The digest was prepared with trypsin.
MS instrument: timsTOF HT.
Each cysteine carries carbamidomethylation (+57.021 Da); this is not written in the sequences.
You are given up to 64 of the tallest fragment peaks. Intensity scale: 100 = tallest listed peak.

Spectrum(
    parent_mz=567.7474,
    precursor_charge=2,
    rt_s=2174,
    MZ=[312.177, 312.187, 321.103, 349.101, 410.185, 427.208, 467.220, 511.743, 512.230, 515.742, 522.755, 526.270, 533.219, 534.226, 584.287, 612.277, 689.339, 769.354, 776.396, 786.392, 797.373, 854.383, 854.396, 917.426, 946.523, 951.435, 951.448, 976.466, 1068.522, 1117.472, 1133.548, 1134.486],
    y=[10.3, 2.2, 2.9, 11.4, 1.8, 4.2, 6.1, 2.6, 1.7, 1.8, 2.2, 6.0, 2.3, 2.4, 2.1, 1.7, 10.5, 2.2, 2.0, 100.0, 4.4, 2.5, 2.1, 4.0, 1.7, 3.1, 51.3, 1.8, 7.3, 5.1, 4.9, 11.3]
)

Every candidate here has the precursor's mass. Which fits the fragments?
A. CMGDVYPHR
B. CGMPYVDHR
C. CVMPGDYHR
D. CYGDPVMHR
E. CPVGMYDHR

The answer is B. Matched b and y ions stand at 3 for A, 7 for B, 1 for C, 1 for D and 2 for E.

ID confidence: firm, 99%
Matched peaks: y2 = 312.177, a3 = 321.103, b3 = 349.101, y3-NH3 = 410.185, y3 = 427.208, y4 = 526.270, int PYVDH = 612.277, y5 = 689.339, y6-NH3 = 769.354, y6 = 786.392, y7 = 917.426, prec = 1134.486